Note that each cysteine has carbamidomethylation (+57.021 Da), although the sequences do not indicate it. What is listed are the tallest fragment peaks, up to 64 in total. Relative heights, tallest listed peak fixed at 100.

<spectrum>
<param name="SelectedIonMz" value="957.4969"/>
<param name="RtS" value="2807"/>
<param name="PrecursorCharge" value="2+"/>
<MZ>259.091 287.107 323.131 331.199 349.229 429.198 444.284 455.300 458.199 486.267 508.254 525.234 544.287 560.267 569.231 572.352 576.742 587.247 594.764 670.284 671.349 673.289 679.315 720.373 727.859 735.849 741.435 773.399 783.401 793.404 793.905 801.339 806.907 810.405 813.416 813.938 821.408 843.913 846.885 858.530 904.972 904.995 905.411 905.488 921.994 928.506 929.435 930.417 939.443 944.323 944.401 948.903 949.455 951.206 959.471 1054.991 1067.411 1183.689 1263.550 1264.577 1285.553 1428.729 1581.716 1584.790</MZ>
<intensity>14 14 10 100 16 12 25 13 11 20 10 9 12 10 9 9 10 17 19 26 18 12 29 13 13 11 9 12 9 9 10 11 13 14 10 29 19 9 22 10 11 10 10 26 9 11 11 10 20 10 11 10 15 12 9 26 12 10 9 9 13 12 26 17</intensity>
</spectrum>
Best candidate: RITDGQEEEELGIIPSK
Assignment confidence: good
Modifications: none; Elemental formula: C81H136N22O31; Monoisotopic mass: 1912.9742 Da; Matched intensity: 25%; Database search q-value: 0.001; Residues the ladder does not order: R1-D4, G5-Q6, E9-G12, P15-K17
Fragment ions: 331.199: y3, 444.284: y4, 1428.729: y13, 486.267: b4, 671.349: b6, 929.435: b8, 679.315: b12^2+, 735.849: b13^2+, 783.401: b14-18^2+, 429.198: int(EELG)

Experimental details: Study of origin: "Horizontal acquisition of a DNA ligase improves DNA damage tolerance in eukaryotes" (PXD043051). Organism: Adineta vaga. Sample conditions: material: whole animal soluble protein extract. Digestion: trypsin. Acquired on timsTOF Pro.